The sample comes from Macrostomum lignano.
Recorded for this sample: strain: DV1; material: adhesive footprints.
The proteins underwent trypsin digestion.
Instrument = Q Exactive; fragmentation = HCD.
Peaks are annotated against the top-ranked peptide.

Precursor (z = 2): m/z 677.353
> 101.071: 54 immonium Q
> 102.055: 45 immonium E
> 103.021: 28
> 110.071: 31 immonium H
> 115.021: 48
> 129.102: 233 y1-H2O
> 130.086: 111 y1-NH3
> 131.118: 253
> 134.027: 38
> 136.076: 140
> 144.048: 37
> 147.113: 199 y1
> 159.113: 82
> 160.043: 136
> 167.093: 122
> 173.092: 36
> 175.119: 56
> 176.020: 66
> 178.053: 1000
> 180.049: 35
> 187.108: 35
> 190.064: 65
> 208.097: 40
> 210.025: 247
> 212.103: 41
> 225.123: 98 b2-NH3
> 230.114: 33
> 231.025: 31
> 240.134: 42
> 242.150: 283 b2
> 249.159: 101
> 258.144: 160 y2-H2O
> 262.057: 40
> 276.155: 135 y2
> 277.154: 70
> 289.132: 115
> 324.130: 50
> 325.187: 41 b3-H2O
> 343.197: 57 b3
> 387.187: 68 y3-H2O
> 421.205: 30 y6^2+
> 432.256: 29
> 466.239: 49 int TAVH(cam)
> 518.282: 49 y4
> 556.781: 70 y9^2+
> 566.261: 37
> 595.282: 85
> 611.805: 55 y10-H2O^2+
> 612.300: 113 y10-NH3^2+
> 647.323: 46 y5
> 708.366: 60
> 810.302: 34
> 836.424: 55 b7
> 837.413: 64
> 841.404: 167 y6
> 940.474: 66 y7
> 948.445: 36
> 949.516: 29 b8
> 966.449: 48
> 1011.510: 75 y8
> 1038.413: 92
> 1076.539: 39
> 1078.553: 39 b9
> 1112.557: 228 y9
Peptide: IQTAVH(cam)EIEEK (confidence 0.90)
PTMs: carbamidomethylation on H6; Molecular formula: C58H96N16O21; Matched intensity: 42%; Observed mass: 1352.691 Da